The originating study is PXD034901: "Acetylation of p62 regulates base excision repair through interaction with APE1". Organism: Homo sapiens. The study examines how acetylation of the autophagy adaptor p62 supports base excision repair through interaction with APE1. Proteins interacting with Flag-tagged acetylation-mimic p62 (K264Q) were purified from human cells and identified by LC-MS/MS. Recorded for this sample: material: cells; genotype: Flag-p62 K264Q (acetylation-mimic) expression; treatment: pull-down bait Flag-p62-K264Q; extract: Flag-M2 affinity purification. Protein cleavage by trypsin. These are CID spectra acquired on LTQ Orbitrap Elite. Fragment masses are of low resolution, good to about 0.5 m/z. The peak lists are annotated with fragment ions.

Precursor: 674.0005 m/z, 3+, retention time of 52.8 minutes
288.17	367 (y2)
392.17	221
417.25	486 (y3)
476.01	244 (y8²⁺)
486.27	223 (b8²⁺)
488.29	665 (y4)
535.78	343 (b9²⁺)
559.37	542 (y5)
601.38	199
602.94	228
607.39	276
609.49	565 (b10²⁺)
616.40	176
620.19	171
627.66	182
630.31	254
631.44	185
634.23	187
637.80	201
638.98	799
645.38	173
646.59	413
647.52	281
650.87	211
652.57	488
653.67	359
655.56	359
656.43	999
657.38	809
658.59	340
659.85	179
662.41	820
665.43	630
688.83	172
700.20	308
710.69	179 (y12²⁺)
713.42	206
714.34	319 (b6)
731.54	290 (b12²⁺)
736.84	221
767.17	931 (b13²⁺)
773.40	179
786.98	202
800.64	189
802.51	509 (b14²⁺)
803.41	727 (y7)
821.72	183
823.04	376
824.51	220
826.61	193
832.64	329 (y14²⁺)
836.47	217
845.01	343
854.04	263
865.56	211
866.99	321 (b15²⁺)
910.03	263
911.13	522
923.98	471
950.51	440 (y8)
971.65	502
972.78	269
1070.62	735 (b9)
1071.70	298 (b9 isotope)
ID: [+27.9949]-VTQDELKEVFEDAAEIR, 0.75; alternatively VT[+27.9949]QDELKEVFEDAAEIR, 0.05
Same sequence; the site is what is uncertain.